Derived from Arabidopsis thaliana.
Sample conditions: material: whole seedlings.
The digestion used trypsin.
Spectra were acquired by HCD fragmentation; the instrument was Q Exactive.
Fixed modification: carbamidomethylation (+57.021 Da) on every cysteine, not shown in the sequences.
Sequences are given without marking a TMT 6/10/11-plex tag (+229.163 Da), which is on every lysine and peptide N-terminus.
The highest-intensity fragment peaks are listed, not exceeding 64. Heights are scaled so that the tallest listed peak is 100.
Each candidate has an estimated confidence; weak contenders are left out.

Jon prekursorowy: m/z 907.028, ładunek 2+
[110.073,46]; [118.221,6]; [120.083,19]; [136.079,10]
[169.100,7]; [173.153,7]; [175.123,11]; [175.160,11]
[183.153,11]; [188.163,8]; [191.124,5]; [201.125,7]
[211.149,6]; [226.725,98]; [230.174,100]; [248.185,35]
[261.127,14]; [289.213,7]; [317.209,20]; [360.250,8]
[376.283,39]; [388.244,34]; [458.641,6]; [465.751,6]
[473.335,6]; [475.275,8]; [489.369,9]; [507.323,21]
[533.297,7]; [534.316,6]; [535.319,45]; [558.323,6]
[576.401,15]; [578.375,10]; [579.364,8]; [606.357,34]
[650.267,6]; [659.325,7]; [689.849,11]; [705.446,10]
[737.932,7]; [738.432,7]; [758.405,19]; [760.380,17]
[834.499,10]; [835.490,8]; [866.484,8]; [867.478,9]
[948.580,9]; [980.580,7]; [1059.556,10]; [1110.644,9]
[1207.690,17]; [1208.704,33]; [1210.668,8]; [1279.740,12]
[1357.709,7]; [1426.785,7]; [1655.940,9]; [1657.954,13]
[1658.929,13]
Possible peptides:
#1 SAFAPYLEESLK (99%)
Modified residues: only the fixed ones; Molecular formula: C79[13C]8H135N15[15N]2O24; Monoisotopic mass: 1812.0075 Da; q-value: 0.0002; Precursor neutral mass: 1812.041 Da; Residues the ladder does not order: none
What each peak is: 376.28 y1 | 489.37 y2 | 576.40 y3 | 705.45 y4 | 834.50 y5 | 1110.64 y7 | 1207.69 y8 | 317.21 b1 | 388.24 b2 | 535.32 b3 | 606.36 b4 | 866.48 b6 | 289.21 a1 | 360.25 a2 | 507.32 a3 | 120.08 imm(F) | 136.08 imm(Y) | 230.17 intact tag | 835.49 y5 isotope | 867.48 b6 isotope